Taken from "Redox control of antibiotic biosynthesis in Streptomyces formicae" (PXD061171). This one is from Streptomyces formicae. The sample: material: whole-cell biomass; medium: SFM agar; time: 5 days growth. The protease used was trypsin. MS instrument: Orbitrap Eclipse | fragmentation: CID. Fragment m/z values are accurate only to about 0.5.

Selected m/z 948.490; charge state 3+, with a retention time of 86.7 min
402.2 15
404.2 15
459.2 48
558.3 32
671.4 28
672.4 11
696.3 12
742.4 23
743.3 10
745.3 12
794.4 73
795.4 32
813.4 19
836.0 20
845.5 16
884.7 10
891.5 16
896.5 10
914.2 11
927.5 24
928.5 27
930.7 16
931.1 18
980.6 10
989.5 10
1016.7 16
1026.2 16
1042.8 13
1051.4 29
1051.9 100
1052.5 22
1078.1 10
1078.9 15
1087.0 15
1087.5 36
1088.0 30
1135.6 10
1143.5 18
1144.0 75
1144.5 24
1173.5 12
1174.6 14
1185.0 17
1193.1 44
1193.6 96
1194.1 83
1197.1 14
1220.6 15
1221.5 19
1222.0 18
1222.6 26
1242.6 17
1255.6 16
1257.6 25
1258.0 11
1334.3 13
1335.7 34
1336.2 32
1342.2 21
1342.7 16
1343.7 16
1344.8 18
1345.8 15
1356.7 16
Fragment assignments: y4 at 402.2, y5 at 459.2, y6 at 558.3, y7 at 671.4, y8 at 742.4, y9 at 813.4, y10 at 927.5, y13 at 1242.6, y19^2 at 928.5, y24^2 at 1220.6, b1 at 404.2, b4 at 794.4, b8 at 1173.5, b17^2 at 1051.9, b18^2 at 1087.5, b19^2 at 1144.0, b20^2 at 1193.6, b21^2 at 1221.5, b22^2 at 1257.6, b18-H2O^2 at 1078.1, y17^2 or b13-H2O^2 at 836.0, y7 iso1 at 672.4, y8 iso1 at 743.3, b4 iso1 at 795.4
Peptide: [TMTpro]-VTC[Carbamidomethyl]EPPGQDAELSDLNAALVGAGVR
ID confidence: firm, 99%
Calculated mass: 2842.4456 Da; Matched intensity: 50%; Cleavages seen: 13 of 24; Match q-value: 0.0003; Neutral mass: 2842.448 Da; Stretches of unproven order: T2-E4, G7-Q8, D9-L12, S13-L15, G23-R25